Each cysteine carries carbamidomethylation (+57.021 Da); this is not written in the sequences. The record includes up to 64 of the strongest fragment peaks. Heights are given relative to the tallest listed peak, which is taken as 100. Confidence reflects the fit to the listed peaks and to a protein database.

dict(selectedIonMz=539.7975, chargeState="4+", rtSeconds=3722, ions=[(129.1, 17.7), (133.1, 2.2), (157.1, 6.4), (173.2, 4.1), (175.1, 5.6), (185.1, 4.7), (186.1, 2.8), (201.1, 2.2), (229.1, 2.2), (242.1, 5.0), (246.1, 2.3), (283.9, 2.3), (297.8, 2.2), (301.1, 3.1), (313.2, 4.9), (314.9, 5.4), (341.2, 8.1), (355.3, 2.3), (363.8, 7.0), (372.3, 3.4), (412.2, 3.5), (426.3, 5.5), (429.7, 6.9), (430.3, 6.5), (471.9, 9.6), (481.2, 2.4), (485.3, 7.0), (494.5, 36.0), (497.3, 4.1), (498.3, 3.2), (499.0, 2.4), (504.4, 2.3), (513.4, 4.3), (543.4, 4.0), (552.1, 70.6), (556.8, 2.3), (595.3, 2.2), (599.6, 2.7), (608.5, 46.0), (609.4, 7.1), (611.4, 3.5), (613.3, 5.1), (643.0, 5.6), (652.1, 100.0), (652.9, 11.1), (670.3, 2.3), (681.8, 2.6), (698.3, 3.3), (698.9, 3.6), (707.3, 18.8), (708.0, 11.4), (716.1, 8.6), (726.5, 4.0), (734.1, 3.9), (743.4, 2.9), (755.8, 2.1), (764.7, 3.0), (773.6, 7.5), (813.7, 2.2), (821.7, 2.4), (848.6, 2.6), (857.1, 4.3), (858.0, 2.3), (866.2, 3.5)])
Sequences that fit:
* LKAIANDQSLDETERLIAR (99%)
Formula: C91H158N28O32 | Monoisotopic mass: 2155.1597 Da | Matched intensity: 60% | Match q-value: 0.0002 | Source protein: Small ribosomal subunit protein uS14 (rpsN, A0A147HZS0) | Residues: 27-45 | Order not fixed by the main ion series: L1-K2, N6-D7, E12-I17
Fragment assignments:
y1 175.1
y2-17 229.1
b2 242.1
y2 246.1
b3 313.2
y3-18 341.2
b4 426.3
y8(2+) 494.5
b5 497.3
y9(2+) 552.1
y10(2+) 608.5
y11(2+) 652.1
y12-17(2+) or y12-18(2+) 707.3
y12(2+) 716.1
b7 726.5

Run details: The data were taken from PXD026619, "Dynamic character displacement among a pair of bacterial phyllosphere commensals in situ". The study covers Rhizobium sp. Leaf68 and Sphingomonas sp. Leaf257. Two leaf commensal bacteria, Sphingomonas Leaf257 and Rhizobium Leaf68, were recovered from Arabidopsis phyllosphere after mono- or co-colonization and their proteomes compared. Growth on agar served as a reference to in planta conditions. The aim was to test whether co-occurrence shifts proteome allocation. The peptides result from digestion with trypsin. Acquired on Orbitrap Fusion with HCD. MS2 resolution: low (0.5 m/z tolerance).